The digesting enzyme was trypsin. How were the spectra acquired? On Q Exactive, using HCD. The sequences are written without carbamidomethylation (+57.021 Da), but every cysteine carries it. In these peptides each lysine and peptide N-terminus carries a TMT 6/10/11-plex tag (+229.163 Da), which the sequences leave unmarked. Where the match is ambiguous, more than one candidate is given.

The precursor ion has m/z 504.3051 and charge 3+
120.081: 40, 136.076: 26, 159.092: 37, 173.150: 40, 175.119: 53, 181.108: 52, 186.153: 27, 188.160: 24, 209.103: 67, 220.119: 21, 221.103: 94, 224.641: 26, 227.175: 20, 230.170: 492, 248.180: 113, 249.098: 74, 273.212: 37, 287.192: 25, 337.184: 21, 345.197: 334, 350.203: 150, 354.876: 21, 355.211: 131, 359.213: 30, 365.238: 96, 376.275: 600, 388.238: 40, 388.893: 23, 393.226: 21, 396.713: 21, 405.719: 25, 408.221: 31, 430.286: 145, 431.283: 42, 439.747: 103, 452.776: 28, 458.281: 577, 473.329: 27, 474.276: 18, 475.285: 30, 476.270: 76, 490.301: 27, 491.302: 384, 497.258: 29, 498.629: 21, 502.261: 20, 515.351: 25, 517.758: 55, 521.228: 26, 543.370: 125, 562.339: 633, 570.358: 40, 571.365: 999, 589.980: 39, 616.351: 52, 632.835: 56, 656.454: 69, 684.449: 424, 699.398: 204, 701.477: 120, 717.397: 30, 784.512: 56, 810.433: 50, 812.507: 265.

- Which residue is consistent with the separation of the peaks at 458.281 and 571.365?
  The gap amounts to 113.084; the matching residue is leucine or isoleucine (L/I) at residue mass 113.084.

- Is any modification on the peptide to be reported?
  No, none to report.

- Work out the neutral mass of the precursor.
  That works out to 1509.893 Da: (m/z − 1.00728) × 3.

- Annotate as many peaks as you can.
  y1 +K: 376.275
y2 +D: 491.302
y3 +A: 562.339
y4 +H: 699.398
y4(2+): 350.203
b1 +D: 345.197
b2 +L: 458.281
b3 +L: 571.365
b4 +L: 684.449
b5 +Q: 812.507
b6(2+) +H: 475.285
y2-17: 474.276
y5-17: 810.433
y5-17(2+): 405.719
a2: 430.286
a3: 543.370
a4: 656.454
a5: 784.512
precursor-17(3+): 498.629
internal-HA-28: 181.108
internal-HA: 209.103
internal-LL: 227.175
intact tag: 230.170

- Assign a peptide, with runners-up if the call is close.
  DLLLQHADK
Est. probability: 99%
Alternative assignments: none found

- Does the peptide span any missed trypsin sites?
  Zero missed sites.